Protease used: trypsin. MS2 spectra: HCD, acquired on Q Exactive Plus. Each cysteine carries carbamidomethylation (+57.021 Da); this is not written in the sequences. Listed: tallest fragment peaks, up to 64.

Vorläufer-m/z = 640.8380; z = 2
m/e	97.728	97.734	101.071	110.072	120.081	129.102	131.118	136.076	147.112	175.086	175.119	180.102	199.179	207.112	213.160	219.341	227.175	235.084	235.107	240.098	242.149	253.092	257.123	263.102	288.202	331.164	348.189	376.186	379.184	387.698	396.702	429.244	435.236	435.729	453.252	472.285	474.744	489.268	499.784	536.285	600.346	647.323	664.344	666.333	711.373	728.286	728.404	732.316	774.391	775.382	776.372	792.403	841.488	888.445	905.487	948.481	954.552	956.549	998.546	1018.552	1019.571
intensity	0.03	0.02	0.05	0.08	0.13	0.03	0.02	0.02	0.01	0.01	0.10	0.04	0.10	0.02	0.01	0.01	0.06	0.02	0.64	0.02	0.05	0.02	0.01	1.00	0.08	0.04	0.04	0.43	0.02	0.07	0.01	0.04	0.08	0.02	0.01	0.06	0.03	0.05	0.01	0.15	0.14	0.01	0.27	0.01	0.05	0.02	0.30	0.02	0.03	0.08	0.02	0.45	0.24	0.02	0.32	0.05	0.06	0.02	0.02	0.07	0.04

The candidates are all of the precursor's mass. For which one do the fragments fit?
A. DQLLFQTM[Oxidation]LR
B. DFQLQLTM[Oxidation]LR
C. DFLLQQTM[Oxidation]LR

Answer: C

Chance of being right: 99%
Peak assignments:
Q immonium: 101.071
F immonium: 120.081
y(1): 175.119
internal LL-CO: 199.179
internal LL: 227.175
a(2): 235.107
internal LQ: 242.149
internal QQ: 257.123
b(2): 263.102
y(2): 288.202
a(3): 348.189
b(3): 376.186
y(6)-H2O++: 387.698
y(6)++: 396.702
y(3): 435.236
y(7)++: 453.252
y(4)-CH4SO: 472.285
b(4): 489.268
y(4): 536.285
y(5)-CH4SO: 600.346
y(5)-NH3: 647.323
y(5): 664.344
y(6)-CH4SO: 728.404
y(6)-H2O: 774.391
y(6)-NH3: 775.382
y(6): 792.403
y(7)-CH4SO: 841.488
y(7): 905.487